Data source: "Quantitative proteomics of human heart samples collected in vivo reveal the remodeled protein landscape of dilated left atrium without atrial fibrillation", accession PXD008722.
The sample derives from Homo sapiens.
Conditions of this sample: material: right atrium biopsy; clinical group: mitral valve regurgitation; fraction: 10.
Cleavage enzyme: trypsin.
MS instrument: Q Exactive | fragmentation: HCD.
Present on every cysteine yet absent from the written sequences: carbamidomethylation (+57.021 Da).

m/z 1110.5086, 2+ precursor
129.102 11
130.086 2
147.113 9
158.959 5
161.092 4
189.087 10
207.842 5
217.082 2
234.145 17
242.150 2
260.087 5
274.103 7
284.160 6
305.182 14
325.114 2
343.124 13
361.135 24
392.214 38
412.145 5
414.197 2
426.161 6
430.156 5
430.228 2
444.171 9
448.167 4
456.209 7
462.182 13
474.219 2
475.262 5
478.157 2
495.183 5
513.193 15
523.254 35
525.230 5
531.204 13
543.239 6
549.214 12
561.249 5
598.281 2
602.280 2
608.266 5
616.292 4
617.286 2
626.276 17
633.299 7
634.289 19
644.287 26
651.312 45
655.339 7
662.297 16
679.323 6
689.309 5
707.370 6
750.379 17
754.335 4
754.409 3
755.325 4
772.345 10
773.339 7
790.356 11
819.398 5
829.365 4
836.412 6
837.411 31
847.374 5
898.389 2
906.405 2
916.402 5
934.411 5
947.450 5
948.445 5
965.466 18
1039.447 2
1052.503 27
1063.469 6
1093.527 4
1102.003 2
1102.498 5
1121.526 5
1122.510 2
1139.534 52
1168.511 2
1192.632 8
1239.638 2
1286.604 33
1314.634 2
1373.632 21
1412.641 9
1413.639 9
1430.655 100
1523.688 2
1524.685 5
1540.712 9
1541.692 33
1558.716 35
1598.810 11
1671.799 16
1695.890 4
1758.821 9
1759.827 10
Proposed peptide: TSGDTSLQGSFSSQSVQMSASK
How sure: secure, 99%
Mods: none; Molecular formula: C89H146N26O38S; Theoretical neutral mass: 2219.0012 Da; Error: +0.6 ppm; Intensity explained: 79%; Backbone bonds with an ion: 19 of 21; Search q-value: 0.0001; Source protein: Titin (TTN, Q8WZ42); Observed mass: 2219.003 Da
Fragment assignments:
mz,ion
147.113,y1
234.145,y2
305.182,y3
392.214,y4
523.254,y5
651.312,y6
750.379,y7
837.411,y8
965.466,y9
1052.503,y10
1139.534,y11
1286.604,y12
1373.632,y13
1430.655,y14
1558.716,y15
1671.799,y16
1758.821,y17
189.087,b2
361.135,b4
462.182,b5
549.214,b6
662.297,b7
790.356,b8
847.374,b9
934.411,b10
1168.511,b12
129.102,y1-18
130.086,y1-17
633.299,y6-18
634.289,y6-17
819.398,y8-18
948.445,y9-17
1121.526,y11-18
1122.510,y11-17
1412.641,y14-18
1413.639,y14-17
1540.712,y15-18
1541.692,y15-17
343.124,b4-18
444.171,b5-18
531.204,b6-18
644.287,b7-18
772.345,b8-18
829.365,b9-18
916.402,b10-18
1063.469,b11-18
161.092,a2
1102.003,precursor-17^2+
217.082,int(DT)
242.150,int(LQ)
260.087,int(SGD)
274.103,int(GDT)
430.228,int(TSLQ)
1102.498,precursor-17^2+ 13C
1759.827,y17 13C